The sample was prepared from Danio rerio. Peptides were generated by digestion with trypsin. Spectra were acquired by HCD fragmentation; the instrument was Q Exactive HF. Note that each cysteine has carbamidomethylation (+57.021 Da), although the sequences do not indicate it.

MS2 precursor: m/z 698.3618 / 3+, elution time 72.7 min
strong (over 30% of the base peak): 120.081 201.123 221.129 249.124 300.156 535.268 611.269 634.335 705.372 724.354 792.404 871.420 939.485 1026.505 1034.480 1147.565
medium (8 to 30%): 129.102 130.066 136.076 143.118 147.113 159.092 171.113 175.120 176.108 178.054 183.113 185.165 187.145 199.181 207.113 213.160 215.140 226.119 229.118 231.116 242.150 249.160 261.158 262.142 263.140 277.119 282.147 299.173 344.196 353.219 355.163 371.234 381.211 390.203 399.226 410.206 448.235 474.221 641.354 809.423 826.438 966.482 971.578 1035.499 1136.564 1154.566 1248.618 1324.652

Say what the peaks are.
175.12 y1 +R, 448.24 y3 +CI, 535.27 y4 +S, 634.34 y5 +V, 705.37 y6 +A, 792.40 y7 +S, 939.49 y8 +F, 1026.51 y9 +S, 1154.57 y10 +Q, 229.12 b2 +EV, 300.16 b3 +A, 399.23 b4 +V, 641.35 b6 +IE, 826.44 b8 +QG, 1136.56 y10-H2O, 282.15 b3-H2O, 381.21 b4-H2O, 201.12 a2, 143.12 VA-CO internal, 171.11 VA internal, 185.17 VI-CO internal, 213.16 VI internal, 242.15 LQ internal, 299.17 QGL internal, 120.08 F immonium

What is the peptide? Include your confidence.
EVAVIEQGLQSFSAVSCIR
Confidence: 99%
Likely co-fragmented peptide: FTLYFLGYEDK (2+, m/z 698.35): 147.11 y1, 249.12 b2, 262.14 y2, 611.27 y5, 724.35 y6, 871.42 y7, 1034.48 y8, 1147.57 y9, 1248.62 y10